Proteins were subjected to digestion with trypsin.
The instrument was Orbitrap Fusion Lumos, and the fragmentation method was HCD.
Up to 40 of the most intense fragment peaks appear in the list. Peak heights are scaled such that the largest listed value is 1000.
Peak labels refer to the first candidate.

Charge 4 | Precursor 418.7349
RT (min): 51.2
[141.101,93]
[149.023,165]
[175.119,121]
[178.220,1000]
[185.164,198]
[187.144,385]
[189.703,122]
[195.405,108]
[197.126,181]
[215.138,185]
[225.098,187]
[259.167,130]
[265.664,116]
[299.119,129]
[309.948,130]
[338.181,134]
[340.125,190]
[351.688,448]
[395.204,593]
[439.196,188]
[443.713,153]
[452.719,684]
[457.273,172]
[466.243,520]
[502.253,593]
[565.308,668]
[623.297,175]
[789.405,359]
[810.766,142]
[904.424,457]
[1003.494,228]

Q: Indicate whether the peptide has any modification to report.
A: Yes, as follows: a diglycine remnant of ubiquitin on K3.

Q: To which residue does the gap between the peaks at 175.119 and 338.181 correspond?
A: The gap equals 163.062 and corresponds to tyrosine (Y), which has a residue mass of 163.063.

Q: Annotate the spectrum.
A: y1 = 175.119, a2 = 187.144, b2-H2O = 197.126, b2 = 215.138, SH internal = 225.098, y2 = 338.181, DSH internal = 340.125, y5++ = 351.688, y6++ = 395.204, VDSH internal = 439.196, y7-H2O++ = 443.713, y7++ = 452.719, b3 = 457.273, y3 = 466.243, y8++ = 502.253, y4 = 565.308, y6 = 789.405, y7 = 904.424, y8 = 1003.494

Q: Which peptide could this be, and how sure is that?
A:
1. LTK(+114.04)LVVDSHVQYR	99%

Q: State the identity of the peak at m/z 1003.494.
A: You are looking at y8 at m/z 1003.494, which corresponds to the last 8 residues (VDSHVQYR), charge 1+.

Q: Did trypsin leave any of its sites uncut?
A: None present.